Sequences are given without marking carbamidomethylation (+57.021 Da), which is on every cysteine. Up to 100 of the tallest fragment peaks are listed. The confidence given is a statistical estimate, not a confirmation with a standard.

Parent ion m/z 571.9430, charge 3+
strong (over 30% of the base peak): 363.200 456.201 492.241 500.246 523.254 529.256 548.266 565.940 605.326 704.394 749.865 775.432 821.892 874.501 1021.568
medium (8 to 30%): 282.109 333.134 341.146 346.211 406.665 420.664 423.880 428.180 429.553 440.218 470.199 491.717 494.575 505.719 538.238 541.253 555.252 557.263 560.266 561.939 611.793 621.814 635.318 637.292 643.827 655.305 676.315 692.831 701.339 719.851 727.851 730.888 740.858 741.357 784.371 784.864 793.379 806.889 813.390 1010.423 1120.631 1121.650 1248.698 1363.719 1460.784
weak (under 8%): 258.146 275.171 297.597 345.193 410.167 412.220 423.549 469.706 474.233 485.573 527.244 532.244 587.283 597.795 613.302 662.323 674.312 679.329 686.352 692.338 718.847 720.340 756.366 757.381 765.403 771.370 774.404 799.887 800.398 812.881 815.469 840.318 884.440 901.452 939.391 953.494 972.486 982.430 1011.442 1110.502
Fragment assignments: internal VFV = 346.211, y3 = 363.200, y4-H2O = 474.233, y4 = 492.241, y13^3 = 500.246, y14^3 = 529.256, y15^3 = 548.266, prec-H2O^3 = 565.940, y5 = 605.326, y12-H2O^2 = 692.338, y12-NH3^2 = 692.831, y12^2 = 701.339, y6 = 704.394, y13-H2O^2 = 740.858, y13-NH3^2 = 741.357, y13^2 = 749.865, y7 = 775.432, y14-H2O^2 = 784.371, y14-NH3^2 = 784.864, y14^2 = 793.379, y15-H2O^2 = 812.881, y15-H2O^2 13C = 813.390, y15^2 = 821.892, b8 = 840.318, y8 = 874.501, b9 = 939.391, a10 = 982.430, b10 = 1010.423, y9 = 1021.568, y10 = 1120.631, y11 = 1248.698
Suggested sequence: AGSPDQVFVAVLESTR, carrying a calcium ion in place of two protons (+37.947 Da) at an undetermined site
Estimated probability: 90%

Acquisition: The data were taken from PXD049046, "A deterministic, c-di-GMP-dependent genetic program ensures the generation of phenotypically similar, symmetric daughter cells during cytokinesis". Source organism: Myxococcus xanthus. Recorded for this sample: material: cells; treatment: biotin 100 µM and cephalexin 35 µg/ml; time: 4 h; medium: 1% CTT liquid medium; extract: streptavidin enrichment of biotinylated proteins, on-bead tryptic digest. Proteins were subjected to digestion with trypsin. Recorded with HCD fragmentation (instrument: Orbitrap Exploris 480).